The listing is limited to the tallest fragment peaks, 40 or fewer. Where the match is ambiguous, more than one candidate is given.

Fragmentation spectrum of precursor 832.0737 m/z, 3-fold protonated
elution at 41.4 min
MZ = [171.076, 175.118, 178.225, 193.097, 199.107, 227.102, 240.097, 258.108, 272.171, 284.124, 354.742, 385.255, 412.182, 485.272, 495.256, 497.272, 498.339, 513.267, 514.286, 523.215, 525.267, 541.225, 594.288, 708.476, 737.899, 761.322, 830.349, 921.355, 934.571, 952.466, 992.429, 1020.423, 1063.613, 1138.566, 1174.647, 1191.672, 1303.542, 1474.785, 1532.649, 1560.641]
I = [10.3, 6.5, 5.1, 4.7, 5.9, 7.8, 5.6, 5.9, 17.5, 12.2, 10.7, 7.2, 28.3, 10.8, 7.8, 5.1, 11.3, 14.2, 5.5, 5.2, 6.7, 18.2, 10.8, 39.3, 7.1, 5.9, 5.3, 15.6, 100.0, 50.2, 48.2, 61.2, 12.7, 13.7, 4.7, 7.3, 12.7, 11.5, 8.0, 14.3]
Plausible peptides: {"TMADRGEC[+57.0215]VPGEQEPEPILIPR": 0.99}
Calculated mass: 2493.1992 Da
Precursor mass error: +0.0 ppm
Explained intensity: 76%
Bond coverage: 11 of 21
Source protein: Protein AMBP (AMBP, P02760)
Residues: 181-202
Neutral mass: 2493.199 Da
Peak labels: 175.118 -> y1 | 199.107 -> internal EP-CO | 227.102 -> internal EP | 240.097 -> internal EQ-H2O | 258.108 -> internal EQ | 272.171 -> y2 | 284.124 -> internal PGE | 354.742 -> y6²⁺ | 385.255 -> y3 | 412.182 -> internal PGEQ | 498.339 -> y4 | 541.225 -> internal PGEQE | 708.476 -> y6 | 737.899 -> y13²⁺ | 761.322 -> b7 | 921.355 -> b8 | 934.571 -> y8 | 992.429 -> a9 | 1020.423 -> b9 | 1063.613 -> y9 | 1174.647 -> y10-NH3 | 1191.672 -> y10 | 1303.542 -> b12 | 1474.785 -> y13 | 1532.649 -> a14 | 1560.641 -> b14

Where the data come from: Material from Homo sapiens was analysed. Digestion of the proteins employed trypsin. Instrument used: Orbitrap Fusion Lumos. Fragmentation used: HCD.